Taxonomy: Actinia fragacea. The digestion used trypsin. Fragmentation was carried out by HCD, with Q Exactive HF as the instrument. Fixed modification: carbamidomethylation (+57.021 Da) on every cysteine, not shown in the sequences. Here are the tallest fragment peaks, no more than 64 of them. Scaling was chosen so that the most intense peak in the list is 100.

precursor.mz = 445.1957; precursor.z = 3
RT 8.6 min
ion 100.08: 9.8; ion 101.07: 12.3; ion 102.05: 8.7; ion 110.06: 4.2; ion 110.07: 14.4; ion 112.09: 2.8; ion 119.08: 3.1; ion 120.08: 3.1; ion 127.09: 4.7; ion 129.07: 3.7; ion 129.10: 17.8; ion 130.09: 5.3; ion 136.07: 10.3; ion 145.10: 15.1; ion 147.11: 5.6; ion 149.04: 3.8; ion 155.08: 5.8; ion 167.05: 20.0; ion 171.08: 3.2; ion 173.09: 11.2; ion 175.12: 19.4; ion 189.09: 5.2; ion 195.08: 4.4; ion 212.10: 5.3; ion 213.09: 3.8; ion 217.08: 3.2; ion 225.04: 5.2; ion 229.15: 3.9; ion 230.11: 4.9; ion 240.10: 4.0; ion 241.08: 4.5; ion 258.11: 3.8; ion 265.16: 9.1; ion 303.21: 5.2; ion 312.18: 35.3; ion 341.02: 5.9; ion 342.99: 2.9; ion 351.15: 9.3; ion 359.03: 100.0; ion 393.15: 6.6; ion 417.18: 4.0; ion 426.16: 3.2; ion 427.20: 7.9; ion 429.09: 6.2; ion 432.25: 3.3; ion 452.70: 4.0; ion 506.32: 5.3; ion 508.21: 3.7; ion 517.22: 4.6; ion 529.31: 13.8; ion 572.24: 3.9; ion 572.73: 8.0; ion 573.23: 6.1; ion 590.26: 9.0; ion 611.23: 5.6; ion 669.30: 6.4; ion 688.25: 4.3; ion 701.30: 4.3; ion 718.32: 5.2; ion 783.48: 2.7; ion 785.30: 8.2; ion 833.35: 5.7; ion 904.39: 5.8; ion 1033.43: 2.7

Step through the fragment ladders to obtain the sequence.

The precursor at m/z 445.1957, charge 3+, has a neutral mass of 1332.565 Da.

y series | from C-terminus | start H2O + H+ (19.018):
y1 175.12: +156.10 = R
y2 312.18: +137.06 = H
y3 427.20: +115.02 = D
y4 590.26: +163.06 = Y
y5 718.32: +128.06 = Q
y6 833.35: +115.03 = D
y7 904.39: +71.04 = A
y8 1033.43: +129.04 = E
Delta mass, final y ion to intact peptide (MH+): 300.14 = residues not identified by this step

What the steps support is (300.14 Da)EADQYDHR; they leave the rest open.

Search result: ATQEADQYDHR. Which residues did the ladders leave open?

Gap 300.14 -> ATQ (300.143)
Its calculated mass is 1332.569 Da, and the precursor gives 1332.565.

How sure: 99%
Labelled peaks: 101.07 [immonium Q], 102.05 [immonium E], 110.07 [immonium H], 112.09 [immonium R-NH3], 136.07 [immonium Y], 145.10 [a2], 155.08 [b2-H2O], 173.09 [b2], 175.12 [y1], 312.18 [y2], 351.15 [y5-NH3^2], 417.18 [y6^2], 427.20 [y3], 452.70 [y7^2], 508.21 [y8-H2O^2], 517.22 [y8^2], 572.24 [y9-H2O^2], 572.73 [y9-NH3^2], 590.26 [y4], 701.30 [y5-NH3], 718.32 [y5], 833.35 [y6], 904.39 [y7], 1033.43 [y8]